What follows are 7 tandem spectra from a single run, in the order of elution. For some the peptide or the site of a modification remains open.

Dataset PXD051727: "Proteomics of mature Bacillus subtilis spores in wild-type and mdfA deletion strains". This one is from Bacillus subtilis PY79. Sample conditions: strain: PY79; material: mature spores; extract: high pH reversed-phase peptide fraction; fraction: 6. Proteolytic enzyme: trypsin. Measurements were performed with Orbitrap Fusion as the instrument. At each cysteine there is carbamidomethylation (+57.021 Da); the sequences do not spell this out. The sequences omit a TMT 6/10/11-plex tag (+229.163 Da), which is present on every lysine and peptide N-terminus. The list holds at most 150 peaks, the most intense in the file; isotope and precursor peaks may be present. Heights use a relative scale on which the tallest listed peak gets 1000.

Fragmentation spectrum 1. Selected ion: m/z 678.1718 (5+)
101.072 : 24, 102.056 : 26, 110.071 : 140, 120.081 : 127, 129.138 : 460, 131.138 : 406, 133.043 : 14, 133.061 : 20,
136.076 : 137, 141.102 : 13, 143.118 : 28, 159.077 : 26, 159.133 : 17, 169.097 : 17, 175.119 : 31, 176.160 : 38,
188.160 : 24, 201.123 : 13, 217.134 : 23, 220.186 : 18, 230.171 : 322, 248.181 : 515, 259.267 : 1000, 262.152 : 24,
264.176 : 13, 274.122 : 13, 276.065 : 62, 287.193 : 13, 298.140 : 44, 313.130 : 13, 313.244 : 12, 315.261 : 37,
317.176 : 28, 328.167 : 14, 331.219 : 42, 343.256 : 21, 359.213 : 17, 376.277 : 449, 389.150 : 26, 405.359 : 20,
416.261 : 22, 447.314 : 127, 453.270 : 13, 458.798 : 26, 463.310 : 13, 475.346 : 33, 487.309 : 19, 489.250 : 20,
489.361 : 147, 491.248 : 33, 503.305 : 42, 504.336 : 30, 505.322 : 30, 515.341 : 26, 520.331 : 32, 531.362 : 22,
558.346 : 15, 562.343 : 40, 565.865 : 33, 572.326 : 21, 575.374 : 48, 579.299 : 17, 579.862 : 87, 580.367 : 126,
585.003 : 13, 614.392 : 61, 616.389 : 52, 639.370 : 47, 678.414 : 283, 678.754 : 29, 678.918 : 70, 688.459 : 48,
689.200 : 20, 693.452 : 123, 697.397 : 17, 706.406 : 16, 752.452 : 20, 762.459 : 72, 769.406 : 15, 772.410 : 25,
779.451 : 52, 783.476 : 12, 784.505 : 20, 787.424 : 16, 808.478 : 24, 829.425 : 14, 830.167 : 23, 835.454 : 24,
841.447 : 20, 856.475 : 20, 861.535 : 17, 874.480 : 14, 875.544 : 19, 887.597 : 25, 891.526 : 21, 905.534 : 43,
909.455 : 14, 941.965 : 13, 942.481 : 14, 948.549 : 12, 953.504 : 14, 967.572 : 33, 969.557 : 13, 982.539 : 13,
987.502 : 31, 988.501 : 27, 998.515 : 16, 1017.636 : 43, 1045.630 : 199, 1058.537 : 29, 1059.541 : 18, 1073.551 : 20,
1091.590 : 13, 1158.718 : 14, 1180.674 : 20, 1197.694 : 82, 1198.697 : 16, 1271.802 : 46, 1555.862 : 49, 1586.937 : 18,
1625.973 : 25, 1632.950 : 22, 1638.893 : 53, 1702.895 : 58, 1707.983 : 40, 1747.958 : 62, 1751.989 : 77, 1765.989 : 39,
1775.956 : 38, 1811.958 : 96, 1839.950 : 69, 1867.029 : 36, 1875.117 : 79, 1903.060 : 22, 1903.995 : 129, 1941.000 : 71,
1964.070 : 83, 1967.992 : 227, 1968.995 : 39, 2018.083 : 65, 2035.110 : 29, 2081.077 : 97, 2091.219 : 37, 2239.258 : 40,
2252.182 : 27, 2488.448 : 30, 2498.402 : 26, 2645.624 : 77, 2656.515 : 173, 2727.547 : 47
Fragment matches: 129.14 = reporter; 376.28 = y1; 131.14 = reporter; 230.17 = whole tag; 110.07 = Imm-H; 136.08 = Imm-Y; 120.08 = Imm-F; 580.37 = y3; 693.45 = y4; 905.53 = y6; 331.22 = b1; 1765.99 = y12; 2498.40 = y20; 102.06 = Imm-E; 808.48 = y5; 1903.06 = y13; 133.04 = Imm-C(cam); 453.27 = y6²⁺; 1091.59 = y8
Peptide matches: {"TGIDCLAPALGSVHGPYKGEPN(+0.98)LGFK": "90%"}

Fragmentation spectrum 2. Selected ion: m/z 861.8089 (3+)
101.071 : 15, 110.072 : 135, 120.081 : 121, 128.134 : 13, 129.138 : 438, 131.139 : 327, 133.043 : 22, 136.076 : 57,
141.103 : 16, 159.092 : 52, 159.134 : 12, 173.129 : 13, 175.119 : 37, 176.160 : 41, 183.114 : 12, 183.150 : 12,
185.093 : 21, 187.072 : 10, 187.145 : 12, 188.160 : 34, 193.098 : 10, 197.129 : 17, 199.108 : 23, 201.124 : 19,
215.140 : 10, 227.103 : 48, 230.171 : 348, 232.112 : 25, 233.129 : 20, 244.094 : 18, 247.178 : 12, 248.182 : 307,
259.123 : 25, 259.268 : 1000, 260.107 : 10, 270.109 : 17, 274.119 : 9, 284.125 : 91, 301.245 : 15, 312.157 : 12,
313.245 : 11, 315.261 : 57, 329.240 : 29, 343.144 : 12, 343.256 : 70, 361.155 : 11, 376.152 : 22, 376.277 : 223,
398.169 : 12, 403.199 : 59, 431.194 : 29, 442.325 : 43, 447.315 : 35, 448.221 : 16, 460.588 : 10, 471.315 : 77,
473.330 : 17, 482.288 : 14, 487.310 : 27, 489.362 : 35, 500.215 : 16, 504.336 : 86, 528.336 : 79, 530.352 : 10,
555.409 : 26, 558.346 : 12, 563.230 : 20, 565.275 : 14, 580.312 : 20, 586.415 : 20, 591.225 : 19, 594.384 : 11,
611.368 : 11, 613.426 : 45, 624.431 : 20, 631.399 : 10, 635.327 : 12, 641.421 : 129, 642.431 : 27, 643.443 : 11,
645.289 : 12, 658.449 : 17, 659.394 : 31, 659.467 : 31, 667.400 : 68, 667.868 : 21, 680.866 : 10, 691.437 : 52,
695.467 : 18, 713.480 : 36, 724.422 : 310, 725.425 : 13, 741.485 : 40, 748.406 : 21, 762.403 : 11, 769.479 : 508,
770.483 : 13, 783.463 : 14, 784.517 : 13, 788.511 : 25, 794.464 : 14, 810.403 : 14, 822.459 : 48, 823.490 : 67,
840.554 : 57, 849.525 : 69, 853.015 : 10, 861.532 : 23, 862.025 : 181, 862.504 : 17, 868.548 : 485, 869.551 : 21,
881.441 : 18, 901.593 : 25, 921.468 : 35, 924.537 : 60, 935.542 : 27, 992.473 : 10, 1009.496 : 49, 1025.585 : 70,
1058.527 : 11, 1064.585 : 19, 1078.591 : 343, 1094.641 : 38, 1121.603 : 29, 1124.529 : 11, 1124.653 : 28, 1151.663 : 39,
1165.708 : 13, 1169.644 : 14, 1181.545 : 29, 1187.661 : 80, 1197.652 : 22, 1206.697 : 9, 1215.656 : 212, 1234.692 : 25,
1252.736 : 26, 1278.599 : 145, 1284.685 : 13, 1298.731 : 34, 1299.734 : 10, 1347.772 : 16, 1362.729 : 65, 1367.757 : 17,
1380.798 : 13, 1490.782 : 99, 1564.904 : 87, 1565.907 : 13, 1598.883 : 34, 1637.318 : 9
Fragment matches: 769.48 = b5; 868.55 = b6; 129.14 = reporter; 230.17 = whole tag; 131.14 = reporter; 724.42 = y4; 376.28 = y1; 641.42 = b4; 120.08 = Imm-F; 284.13 = PEG internal; 504.34 = y2; 528.34 = b3; 471.32 = b2; 1025.59 = y7; 343.26 = b1; 667.40 = y3; 823.49 = y5; 924.54 = y6; 315.26 = a1; 136.08 = Imm-Y; 840.55 = a6; 613.43 = a4; 741.49 = a5; 1151.66 = b9; 1094.64 = b8; 1298.73 = b10; 431.19 = PEGF internal; 1124.65 = y8; 487.31 = y2-NH3; 133.04 = Imm-C(cam); 869.55 = b6 iso1; 591.23 = PEGFC internal; 448.22 = VGYQ internal; 101.07 = Imm-Q; 128.13 = reporter; 1284.69 = y9; 725.43 = y4 iso1; 770.48 = b5 iso1; 343.14 = CVT-H2O internal; 361.16 = CVT internal; 1299.73 = b10 iso1
Peptide matches: {"IQGIQVPEGFCVTTVGYQK isolated at M+1": "99%"}

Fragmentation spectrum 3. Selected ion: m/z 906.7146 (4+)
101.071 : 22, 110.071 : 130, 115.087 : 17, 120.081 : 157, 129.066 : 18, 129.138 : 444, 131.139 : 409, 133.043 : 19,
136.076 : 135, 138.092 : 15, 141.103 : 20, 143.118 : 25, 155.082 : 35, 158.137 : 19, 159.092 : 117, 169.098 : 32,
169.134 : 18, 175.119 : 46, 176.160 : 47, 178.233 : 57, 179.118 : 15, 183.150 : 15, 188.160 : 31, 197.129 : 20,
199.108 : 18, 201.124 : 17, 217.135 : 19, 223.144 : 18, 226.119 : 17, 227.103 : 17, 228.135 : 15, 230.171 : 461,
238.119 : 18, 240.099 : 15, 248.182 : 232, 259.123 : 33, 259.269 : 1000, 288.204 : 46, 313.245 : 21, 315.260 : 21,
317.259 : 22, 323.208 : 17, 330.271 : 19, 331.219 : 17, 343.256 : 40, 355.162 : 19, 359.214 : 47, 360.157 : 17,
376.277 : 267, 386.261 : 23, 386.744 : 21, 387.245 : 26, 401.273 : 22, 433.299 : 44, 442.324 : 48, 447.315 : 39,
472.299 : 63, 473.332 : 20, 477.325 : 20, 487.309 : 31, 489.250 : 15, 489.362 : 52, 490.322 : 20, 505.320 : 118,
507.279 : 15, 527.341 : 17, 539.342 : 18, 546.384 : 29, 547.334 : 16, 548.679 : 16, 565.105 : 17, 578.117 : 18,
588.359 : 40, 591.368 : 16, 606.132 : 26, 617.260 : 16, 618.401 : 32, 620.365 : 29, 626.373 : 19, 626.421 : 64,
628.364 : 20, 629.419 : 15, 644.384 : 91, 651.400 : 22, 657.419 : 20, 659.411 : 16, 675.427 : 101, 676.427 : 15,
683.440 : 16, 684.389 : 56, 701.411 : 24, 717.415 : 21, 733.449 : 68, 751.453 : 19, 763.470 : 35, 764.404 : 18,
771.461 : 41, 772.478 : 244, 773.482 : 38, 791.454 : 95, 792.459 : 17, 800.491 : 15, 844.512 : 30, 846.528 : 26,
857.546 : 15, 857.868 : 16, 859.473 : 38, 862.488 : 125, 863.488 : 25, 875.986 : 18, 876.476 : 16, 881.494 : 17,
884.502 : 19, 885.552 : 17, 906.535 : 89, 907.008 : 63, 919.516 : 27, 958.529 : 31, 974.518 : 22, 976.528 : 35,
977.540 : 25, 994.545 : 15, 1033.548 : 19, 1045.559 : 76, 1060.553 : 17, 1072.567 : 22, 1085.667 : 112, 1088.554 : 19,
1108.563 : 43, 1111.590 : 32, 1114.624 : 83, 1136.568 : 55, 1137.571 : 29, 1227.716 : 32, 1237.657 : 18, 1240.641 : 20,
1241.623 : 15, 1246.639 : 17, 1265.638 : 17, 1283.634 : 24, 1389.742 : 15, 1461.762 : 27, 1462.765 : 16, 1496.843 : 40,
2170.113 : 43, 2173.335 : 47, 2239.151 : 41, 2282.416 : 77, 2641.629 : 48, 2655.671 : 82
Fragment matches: 230.17 = whole tag; 129.14 = reporter; 131.14 = reporter; 376.28 = y1; 772.48 = y5; 120.08 = Imm-F; 862.49 = b6; 505.32 = y2; 159.09 = Imm-W; 675.43 = y4; 791.45 = b5; 644.38 = b4; 472.30 = b2; 1136.57 = b9; 359.21 = b1; 1108.56 = a9; 773.48 = y5 iso1; 976.53 = b8; 618.40 = y3; 487.31 = y2-H2O; 958.53 = b8-H2O; 1137.57 = b9 iso1; 919.52 = b7; 387.25 = y5²⁺ iso1; 863.49 = b6 iso1; 1283.63 = b10; 101.07 = Imm-Q; 386.74 = y5²⁺; 717.42 = KPFD internal; 657.42 = y4-H2O; 626.37 = b4-H2O; 133.04 = Imm-C(cam); 355.16 = EQP internal; 764.40 = CM(+15.99)VK internal; 360.16 = PFD internal; 331.22 = a1; 792.46 = b5 iso1; 617.26 = PFDEQ internal; 676.43 = y4 iso1
Peptide matches: {"EIATFAGGCFWCM(+15.99)VKPFDEQPGIEK isolated at M+3": "85%", "EIATFAGGCFW(+15.99)CMVKPFDEQPGIEK isolated at M+3": "10%"}
These differ only in where the modification sits.

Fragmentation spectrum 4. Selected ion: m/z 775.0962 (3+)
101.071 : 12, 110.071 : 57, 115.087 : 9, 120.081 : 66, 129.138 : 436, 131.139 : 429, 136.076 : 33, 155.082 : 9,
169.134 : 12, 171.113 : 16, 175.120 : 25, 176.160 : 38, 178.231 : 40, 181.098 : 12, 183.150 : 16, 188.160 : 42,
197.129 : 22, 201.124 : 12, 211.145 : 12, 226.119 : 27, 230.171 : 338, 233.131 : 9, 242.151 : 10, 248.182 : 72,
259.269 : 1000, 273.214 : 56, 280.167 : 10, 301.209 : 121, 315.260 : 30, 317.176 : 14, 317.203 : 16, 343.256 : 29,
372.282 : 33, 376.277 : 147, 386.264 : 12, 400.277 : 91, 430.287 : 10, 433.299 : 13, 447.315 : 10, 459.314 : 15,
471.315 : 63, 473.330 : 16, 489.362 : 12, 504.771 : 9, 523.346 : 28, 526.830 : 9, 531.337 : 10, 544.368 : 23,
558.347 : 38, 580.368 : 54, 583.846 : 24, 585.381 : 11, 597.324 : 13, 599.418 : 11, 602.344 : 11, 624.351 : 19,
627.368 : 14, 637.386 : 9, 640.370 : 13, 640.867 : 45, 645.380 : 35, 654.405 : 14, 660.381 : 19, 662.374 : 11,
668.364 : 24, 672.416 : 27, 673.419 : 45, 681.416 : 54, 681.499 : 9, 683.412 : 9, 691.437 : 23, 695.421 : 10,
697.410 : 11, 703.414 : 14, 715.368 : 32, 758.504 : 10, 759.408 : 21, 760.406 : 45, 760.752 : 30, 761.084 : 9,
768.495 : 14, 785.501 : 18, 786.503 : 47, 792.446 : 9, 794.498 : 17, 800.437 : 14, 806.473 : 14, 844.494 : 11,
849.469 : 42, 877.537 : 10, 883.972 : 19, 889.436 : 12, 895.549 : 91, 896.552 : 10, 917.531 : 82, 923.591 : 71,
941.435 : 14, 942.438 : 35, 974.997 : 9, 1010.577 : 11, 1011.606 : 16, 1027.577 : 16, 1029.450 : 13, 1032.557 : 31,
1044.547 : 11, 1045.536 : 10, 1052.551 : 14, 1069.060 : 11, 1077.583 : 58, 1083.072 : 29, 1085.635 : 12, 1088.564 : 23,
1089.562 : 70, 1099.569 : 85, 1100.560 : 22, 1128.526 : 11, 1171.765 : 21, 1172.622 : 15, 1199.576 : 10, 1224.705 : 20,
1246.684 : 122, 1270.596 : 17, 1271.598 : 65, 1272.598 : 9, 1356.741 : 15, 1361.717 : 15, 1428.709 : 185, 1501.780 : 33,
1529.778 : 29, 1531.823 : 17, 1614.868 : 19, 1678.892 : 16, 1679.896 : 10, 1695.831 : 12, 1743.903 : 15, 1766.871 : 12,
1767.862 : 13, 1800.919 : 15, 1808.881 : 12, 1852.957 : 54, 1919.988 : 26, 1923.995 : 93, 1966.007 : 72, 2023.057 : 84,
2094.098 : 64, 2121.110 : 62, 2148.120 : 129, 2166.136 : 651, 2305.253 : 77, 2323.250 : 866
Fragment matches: 2323.25 = parent; 129.14 = reporter; 131.14 = reporter; 230.17 = whole tag; 376.28 = y1; 1246.68 = y9; 301.21 = b1; 1924.00 = y16; 400.28 = b2; 895.55 = y6; 2023.06 = y17; 120.08 = Imm-F; 471.32 = b3; 1077.58 = b9; 273.21 = a1; 580.37 = y3; 1852.96 = y15; 681.42 = y4; 849.47 = b7; 558.35 = b4; 645.38 = b5; 372.28 = a2; 1501.78 = a13; 1032.56 = y7; 1529.78 = b13; 523.35 = y2; 1531.82 = y12; 794.50 = y5; 1678.89 = y13; 1800.92 = b16; 1743.90 = b15; 1361.72 = y10; 627.37 = b5-H2O; 877.54 = y6-H2O; 1679.90 = y13 iso1; 896.55 = y6 iso1; 792.45 = b6
Peptide matches: {"AVASSFGLDTIDTLTGFK with a sodium ion in place of a proton (+21.982 Da); the site is not settled": "90%"}

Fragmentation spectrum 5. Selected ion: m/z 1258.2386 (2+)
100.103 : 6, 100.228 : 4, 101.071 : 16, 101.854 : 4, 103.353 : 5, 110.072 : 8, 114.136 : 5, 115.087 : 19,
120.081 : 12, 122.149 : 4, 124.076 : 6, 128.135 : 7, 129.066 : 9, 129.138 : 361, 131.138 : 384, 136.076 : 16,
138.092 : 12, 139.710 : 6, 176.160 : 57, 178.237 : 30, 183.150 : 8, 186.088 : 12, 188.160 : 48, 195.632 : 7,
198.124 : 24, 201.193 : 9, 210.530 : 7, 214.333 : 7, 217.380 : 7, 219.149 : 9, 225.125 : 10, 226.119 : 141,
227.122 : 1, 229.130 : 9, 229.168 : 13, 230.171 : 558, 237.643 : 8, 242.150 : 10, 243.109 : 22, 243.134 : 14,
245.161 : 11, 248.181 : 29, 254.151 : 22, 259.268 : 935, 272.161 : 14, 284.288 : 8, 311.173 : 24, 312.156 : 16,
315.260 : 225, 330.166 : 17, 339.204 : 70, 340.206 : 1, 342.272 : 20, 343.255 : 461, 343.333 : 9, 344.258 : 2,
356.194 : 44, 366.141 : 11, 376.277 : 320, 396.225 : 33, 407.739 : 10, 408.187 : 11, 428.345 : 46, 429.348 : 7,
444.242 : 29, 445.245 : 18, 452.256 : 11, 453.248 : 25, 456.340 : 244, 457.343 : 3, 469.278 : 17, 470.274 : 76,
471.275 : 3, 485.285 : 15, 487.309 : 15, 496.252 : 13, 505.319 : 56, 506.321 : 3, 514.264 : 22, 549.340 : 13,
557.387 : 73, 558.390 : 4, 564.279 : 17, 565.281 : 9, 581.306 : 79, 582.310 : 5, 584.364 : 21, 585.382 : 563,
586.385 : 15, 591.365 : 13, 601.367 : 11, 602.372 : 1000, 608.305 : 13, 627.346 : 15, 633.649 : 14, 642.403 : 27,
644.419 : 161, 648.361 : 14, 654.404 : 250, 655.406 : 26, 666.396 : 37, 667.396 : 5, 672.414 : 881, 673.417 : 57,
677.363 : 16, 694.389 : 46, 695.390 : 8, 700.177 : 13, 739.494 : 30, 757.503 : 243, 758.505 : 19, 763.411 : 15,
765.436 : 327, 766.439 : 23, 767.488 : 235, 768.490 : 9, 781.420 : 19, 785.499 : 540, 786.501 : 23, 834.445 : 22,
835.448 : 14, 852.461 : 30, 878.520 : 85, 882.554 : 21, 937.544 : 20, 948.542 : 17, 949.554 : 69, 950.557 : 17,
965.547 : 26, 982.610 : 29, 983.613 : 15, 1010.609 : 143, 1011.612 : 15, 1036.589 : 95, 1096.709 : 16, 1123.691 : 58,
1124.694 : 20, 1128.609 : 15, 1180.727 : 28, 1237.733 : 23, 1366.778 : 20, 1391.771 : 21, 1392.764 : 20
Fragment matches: 602.37 = y3; 672.41 = b4; 585.38 = b3; 230.17 = whole tag; 785.50 = b5; 343.26 = b1; 131.14 = reporter; 129.14 = reporter; 765.44 = y4; 376.28 = y1; 654.40 = b4-H2O; 456.34 = b2; 757.50 = a5; 767.49 = b5-H2O; 315.26 = a1; 644.42 = a4; 1010.61 = b7; 226.12 = PQ internal; 1036.59 = y7; 878.52 = y5; 581.31 = PQLGGQ internal; 557.39 = a3; 339.20 = LPQ internal; 949.55 = y6; 1123.69 = b8; 673.42 = b4 iso1; 505.32 = y2; 428.35 = a2; 356.19 = QLGG internal; 396.23 = PQLG internal; 982.61 = a7; 1180.73 = b9; 965.55 = y16²⁺; 655.41 = b4-H2O iso1; 453.25 = PQLGG internal; 198.12 = PQ-CO internal; 1237.73 = b10; 766.44 = y4 iso1; 786.50 = b5 iso1; 254.15 = LSA-H2O internal; 243.11 = GGQ internal; 584.36 = y3-H2O; 1391.77 = y11; 882.55 = b6; 1392.76 = y11 iso1; 1124.69 = b8 iso1; 758.51 = a5 iso1; 445.25 = ALYP internal; 950.56 = y6 iso1; 330.17 = IES internal; 136.08 = Imm-Y; 312.16 = IES-H2O internal; 101.07 = Imm-Q; 586.39 = b3 iso1; 1011.61 = b7 iso1; 487.31 = y2-H2O; 983.61 = a7 iso1; 272.16 = LSA internal; 243.13 = IE internal; 186.09 = GQ internal; 225.13 = IE-H2O internal; 242.15 = QL internal; 768.49 = b5-H2O iso1; 429.35 = a2 iso1; 128.14 = reporter; 582.31 = PQLGGQ internal iso1; 558.39 = a3 iso1; 506.32 = y2 iso1; 457.34 = b2 iso1; 344.26 = b1 iso1; 340.21 = LPQ internal iso1; 227.12 = PQ internal iso1
Peptide matches: {"IIESLPQLGGQLSALYPEK isolated at M+1": "99%"}

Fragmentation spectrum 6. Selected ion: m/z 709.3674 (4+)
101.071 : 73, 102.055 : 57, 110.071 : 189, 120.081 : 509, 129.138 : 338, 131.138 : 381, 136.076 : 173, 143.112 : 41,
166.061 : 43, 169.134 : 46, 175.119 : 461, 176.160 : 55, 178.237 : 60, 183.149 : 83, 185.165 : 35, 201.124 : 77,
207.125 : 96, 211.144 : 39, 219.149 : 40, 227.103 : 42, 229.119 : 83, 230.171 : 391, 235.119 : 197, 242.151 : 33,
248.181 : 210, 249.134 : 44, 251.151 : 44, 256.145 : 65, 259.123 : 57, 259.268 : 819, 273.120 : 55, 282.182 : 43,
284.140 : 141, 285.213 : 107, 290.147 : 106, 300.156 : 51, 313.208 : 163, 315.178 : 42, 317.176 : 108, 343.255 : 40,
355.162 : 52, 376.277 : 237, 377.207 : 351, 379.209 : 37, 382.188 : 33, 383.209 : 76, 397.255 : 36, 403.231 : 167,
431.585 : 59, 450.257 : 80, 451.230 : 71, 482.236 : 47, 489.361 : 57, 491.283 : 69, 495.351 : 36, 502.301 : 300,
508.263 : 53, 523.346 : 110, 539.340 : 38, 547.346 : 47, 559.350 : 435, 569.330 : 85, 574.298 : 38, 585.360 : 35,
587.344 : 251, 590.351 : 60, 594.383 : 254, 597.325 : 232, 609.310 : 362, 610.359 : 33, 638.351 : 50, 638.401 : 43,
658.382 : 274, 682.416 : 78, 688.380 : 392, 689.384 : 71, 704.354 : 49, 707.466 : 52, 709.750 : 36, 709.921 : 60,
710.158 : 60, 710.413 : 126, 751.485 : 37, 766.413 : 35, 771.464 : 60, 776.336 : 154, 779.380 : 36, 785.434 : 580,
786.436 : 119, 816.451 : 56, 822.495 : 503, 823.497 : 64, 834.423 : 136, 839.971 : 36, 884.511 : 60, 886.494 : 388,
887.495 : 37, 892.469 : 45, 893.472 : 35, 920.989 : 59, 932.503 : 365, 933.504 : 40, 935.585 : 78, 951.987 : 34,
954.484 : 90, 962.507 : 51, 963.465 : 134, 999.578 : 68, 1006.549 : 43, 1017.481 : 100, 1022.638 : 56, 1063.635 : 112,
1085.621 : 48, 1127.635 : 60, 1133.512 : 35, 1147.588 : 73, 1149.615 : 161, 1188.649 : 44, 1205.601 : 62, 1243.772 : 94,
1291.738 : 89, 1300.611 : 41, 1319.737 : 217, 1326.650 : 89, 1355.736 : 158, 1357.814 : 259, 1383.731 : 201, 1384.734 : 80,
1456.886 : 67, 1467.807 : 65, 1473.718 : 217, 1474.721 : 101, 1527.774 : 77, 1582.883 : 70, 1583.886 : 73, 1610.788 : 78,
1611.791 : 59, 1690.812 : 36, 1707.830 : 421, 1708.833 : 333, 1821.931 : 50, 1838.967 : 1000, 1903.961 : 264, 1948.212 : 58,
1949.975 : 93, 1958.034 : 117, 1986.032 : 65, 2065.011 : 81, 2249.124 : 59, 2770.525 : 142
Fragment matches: 1838.97 = b15-CH4SO; 785.43 = y6; 120.08 = Imm-F; 822.50 = b6-CH4SO; 175.12 = y1; 559.35 = a3; 1707.83 = y14; 688.38 = y5; 230.17 = whole tag; 886.49 = b6; 131.14 = reporter; 932.50 = y7; 377.21 = b1; 129.14 = reporter; 1708.83 = y14 iso1; 502.30 = y4; 658.38 = b4; 594.38 = b4-CH4SO; 587.34 = b3; 1473.72 = y12; 110.07 = Imm-H; 403.23 = y3; 786.44 = y6 iso1; 1063.64 = b8-CH4SO; 523.35 = b3-CH4SO; 290.15 = y2; 1474.72 = y12 iso1; 1326.65 = y11; 569.33 = b3-H2O; 1610.79 = y13; 935.59 = b7-CH4SO; 383.21 = PWV internal; 101.07 = Imm-Q; 689.38 = y5 iso1; 999.58 = b7; 1986.03 = b16-CH4SO; 823.50 = b6-CH4SO iso1; 1127.64 = b8; 771.46 = b5; 1611.79 = y13 iso1; 273.12 = y2-NH3; 707.47 = b5-CH4SO; 300.16 = ALD internal; 282.18 = PIA internal; 933.50 = y7 iso1; 887.50 = b6 iso1; 839.97 = b13²⁺; 1690.81 = y14-NH3; 951.99 = b15²⁺; 382.19 = PHF internal
Peptide matches: {"M(+15.99)PIALDLQPHFVASDFPWVIDR plus a sodium ion in place of a proton (+21.982 Da), site not determined": "90%"}

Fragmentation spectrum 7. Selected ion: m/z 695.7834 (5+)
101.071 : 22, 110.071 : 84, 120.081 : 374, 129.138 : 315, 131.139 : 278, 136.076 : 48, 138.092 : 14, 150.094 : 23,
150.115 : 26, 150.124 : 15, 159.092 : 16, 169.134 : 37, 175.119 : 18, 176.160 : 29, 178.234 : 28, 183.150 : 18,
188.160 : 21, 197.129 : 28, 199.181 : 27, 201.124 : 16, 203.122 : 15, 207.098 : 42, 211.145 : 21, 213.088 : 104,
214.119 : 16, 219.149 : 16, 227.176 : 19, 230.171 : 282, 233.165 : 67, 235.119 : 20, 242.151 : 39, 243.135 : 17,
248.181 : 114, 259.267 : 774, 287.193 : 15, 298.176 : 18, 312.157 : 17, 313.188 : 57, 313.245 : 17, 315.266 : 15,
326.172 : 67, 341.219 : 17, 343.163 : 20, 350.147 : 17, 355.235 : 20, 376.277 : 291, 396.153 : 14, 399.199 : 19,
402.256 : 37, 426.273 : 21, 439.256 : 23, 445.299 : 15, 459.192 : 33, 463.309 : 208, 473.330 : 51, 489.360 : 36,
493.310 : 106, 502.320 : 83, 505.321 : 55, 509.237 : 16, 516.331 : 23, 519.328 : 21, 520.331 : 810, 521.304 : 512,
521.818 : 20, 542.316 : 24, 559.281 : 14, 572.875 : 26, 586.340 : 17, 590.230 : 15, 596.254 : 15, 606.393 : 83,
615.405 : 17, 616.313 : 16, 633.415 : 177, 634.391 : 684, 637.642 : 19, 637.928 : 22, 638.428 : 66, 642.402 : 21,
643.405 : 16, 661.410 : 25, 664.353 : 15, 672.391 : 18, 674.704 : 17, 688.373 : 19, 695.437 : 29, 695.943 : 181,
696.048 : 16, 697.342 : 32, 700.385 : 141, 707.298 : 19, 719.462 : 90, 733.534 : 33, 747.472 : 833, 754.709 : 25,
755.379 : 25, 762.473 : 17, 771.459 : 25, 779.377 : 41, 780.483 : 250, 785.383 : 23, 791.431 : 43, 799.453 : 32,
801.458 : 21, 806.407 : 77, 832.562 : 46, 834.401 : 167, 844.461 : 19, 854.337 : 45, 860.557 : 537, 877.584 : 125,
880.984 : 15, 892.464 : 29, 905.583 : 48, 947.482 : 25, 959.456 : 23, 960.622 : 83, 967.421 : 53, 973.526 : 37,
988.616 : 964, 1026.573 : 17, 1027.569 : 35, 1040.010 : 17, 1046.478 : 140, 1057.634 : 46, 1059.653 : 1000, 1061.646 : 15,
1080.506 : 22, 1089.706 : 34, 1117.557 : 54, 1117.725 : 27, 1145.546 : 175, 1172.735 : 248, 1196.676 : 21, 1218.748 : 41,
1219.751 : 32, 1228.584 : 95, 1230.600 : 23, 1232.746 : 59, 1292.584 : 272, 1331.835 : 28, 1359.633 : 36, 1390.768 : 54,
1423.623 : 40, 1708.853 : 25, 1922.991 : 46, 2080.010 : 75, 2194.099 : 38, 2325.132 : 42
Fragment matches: 1059.65 = b8; 988.62 = b7; 747.47 = b5; 520.33 = y3; 634.39 = b4; 860.56 = b6; 521.30 = b3; 120.08 = Imm-F; 129.14 = reporter; 376.28 = y1; 230.17 = whole tag; 131.14 = reporter; 780.48 = y5; 1172.74 = b9; 463.31 = y2; 633.42 = y4; 493.31 = a3; 213.09 = PD internal; 110.07 = Imm-H; 502.32 = y3-H2O; 960.62 = a7; 606.39 = a4; 326.17 = LPD internal; 313.19 = LQA internal; 832.56 = a6; 242.15 = LQ internal; 697.34 = PDIIEE internal; 199.18 = IL-CO internal; 439.26 = LPDI internal; 101.07 = Imm-Q; 426.27 = LLQA internal; 211.15 = LP internal; 235.12 = PH internal; 355.24 = LLQ internal; 521.82 = b8-NH3²⁺; 227.18 = IL internal; 183.15 = LP-CO internal; 615.41 = y4-H2O; 243.14 = IE internal; 762.47 = y5-H2O; 350.15 = HPD internal; 312.16 = PDV internal; 509.24 = IEEH internal; 445.30 = y2-H2O; 590.23 = PDVMM(+15.99) internal; 287.19 = b1; 396.15 = EEH internal
Peptide matches: {"GPHILLQALPDIIEEHPDVMM(+15.99)VFIGSK isolated at M+1": "55%", "GPHILLQALPDIIEEHPDVM(+15.99)MVFIGSK isolated at M+1": "35%"}
These differ only in where the modification sits.